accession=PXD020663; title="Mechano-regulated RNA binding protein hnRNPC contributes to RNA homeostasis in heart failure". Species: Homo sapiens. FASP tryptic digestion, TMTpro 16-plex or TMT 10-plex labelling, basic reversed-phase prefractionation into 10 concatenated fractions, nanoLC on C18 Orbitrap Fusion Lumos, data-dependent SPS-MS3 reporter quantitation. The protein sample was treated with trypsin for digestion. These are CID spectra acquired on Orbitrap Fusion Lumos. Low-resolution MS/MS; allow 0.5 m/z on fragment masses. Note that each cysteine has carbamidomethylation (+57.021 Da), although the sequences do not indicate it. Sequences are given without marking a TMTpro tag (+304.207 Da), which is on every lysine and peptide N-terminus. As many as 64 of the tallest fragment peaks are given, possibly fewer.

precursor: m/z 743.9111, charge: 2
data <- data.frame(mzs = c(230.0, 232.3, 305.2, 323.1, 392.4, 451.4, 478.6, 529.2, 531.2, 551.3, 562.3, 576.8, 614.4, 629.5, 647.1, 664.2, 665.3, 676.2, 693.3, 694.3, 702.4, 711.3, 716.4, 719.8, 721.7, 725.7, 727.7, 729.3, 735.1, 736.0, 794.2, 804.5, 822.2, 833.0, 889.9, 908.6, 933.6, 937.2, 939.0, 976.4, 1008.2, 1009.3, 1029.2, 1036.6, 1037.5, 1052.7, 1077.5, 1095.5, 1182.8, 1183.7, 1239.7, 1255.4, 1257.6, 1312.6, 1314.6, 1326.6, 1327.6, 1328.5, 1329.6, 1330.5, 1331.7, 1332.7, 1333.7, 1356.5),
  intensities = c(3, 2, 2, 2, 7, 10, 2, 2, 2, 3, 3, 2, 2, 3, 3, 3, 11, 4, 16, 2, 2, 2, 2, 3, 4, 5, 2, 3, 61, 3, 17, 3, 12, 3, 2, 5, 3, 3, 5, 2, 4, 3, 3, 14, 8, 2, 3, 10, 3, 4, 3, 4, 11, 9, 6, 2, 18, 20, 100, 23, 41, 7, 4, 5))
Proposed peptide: SSWENQK [confident]
Modifications: only the fixed ones | Calculated mass: 1485.8073 Da | Taxon: Homo sapiens | Neutral mass: 1485.808 Da
Identified fragments: y1 (451.4), y2-NH3 (562.3), b3 (665.3), y3 (693.3), y3+i (694.3), parent-H2O^2 (735.1), b4 (794.2), y4-H2O (804.5), y4 (822.2), b6 (1036.6), b6+i (1037.5), y6-H2O (1077.5), y6 (1095.5)